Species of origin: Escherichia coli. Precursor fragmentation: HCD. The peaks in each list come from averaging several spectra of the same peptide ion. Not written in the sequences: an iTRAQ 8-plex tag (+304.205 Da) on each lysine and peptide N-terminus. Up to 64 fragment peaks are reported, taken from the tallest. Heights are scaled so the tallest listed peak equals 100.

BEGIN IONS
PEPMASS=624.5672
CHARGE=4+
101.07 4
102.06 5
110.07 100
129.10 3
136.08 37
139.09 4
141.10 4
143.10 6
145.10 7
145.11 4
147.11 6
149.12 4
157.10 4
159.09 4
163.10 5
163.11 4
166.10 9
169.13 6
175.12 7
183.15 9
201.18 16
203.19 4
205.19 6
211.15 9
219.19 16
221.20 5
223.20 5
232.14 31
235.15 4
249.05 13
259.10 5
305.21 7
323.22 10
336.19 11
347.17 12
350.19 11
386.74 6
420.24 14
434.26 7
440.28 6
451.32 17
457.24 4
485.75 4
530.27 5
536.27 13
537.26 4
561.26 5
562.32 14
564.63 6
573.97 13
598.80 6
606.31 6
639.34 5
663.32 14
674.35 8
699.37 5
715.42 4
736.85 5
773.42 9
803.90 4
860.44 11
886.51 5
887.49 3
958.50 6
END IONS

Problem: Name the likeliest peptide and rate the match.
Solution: EAGHVDGPEEFHLVIVDN[Deamidated]GR (prob. 99%)

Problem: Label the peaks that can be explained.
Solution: 175.12 y1+ +R, 232.14 y2+ +G, 347.17 y3+ +N[Deamidated], 561.26 y5+ +VD, 674.35 y6+ +I, 773.42 y7+ +V, 886.51 y8+ +L, 434.26 b1+ +E, 562.32 b3+ +AG, 699.37 b4+ +H, 350.19 b4++, 457.24 b6++ +VD, 485.75 b7++ +G, 598.80 b9++ +PE, 663.32 b10++ +E, 736.85 b11++ +F, 537.26 b12+++ +H, 259.10 int(EE), 102.06 immonium E, 110.07 immonium H, 305.21 whole tag

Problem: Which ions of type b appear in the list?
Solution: b1, b3, b4, b6, b7, b9, b10, b11 and b12.